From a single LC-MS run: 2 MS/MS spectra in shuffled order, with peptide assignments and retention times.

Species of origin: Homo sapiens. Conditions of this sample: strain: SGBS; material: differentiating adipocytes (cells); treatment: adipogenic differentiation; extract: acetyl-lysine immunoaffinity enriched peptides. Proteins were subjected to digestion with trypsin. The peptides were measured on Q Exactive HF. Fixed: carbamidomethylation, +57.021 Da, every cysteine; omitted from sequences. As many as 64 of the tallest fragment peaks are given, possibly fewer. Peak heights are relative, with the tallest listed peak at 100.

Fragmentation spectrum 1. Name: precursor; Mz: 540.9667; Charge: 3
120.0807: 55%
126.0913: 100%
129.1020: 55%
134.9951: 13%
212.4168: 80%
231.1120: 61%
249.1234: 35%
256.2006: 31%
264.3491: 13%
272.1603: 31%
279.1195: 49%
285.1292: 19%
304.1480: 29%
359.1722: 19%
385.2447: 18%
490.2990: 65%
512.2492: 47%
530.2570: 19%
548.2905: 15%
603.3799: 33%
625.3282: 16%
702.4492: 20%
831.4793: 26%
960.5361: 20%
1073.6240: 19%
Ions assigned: imm F 120.08 | imm K(ac)-NH3 126.09 | y1-H2O+ 129.10 | a2+ 249.12 | int. TK[+42.0106]L 385.24 | y4+ 490.30 | b4-H2O+ 530.26 | y5+ 603.38 | y6+ 702.45 | y7+ 831.48 | y8+ 960.54 | y9+ 1073.62
Proposed peptide: EFTK[+42.0106]LEEVLTNKK
P(correct): 90%
Other candidates: [+42.0106]-EFTKLEEVLTNKK 5%
The site of the modification is ambiguous.
Eluted at 65.8 min

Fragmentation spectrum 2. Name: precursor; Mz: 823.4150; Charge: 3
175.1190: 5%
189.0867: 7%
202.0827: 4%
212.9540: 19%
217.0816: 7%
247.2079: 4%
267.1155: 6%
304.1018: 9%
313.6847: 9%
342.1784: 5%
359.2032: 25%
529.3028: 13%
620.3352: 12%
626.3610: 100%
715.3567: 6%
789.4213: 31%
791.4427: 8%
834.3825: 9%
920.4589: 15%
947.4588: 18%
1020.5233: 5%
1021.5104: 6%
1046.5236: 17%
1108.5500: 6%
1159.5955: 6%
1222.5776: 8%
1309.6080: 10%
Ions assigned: y1+ 175.12 | a2+ 189.09 | int. SGG 202.08 | b2+ 217.08 | y6++ 313.68 | y3-NH3+ 342.18 | y3+ 359.20 | y5+ 529.30 | y6+ 626.36 | b13-H2O++ 715.36 | y7+ 789.42 | b6+ 834.38 | y8+ 920.46 | b7+ 947.46 | y9+ 1021.51 | b8+ 1046.52 | y10+ 1108.55 | b9+ 1159.60 | y12+ 1222.58 | y13+ 1309.61
Proposed peptide: SEFYK[+42.0106]HIVLSGGSTMYPGLPSR
P(correct): 99%
Eluted at 77.1 min